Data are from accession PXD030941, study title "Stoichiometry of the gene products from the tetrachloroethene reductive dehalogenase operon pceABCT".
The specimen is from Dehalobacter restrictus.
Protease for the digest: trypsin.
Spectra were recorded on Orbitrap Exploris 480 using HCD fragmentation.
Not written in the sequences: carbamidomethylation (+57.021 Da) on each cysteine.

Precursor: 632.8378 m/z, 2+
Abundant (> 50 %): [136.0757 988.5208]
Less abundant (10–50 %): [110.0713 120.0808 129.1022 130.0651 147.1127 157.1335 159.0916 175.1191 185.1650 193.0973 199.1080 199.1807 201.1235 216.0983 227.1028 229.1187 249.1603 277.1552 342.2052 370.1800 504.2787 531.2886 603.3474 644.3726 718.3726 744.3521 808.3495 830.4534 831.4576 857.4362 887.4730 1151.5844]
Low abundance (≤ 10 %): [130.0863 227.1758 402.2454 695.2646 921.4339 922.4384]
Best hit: IYTGWLENIR
Assignment confidence: confident
Modifications: none | Formula: C59H89N15O16 | Theoretical neutral mass: 1263.6612 Da | Share of listed intensity explained: 43% | Backbone bonds with an ion: 8 of 9 | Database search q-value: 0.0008 | Protein: Valine--tRNA ligase (valS, A0A857DKL6) | Position in protein: 393-402 | Species: Dehalobacter restrictus | Observed mass: 1263.661 Da | Residues the ladder does not order: N8-I9
Assigned peaks: 136.0757 -> Imm-Y | 159.0916 -> Imm-W | 175.1191 -> y_1 | 249.1603 -> a_2 | 277.1552 -> b_2 | 402.2454 -> y_3 | 531.2886 -> y_4 | 644.3726 -> y_5 | 830.4534 -> y_6 | 887.4730 -> y_7 | 988.5208 -> y_8 | 1151.5844 -> y_9
Another precursor seems to contribute: DLLILEDEM(ox)R (2+, m/z 631.82): 229.1187 -> b_2 | 342.2052 -> b_3 | 695.2646 -> y_5 | 808.3495 -> y_6 | 921.4339 -> y_7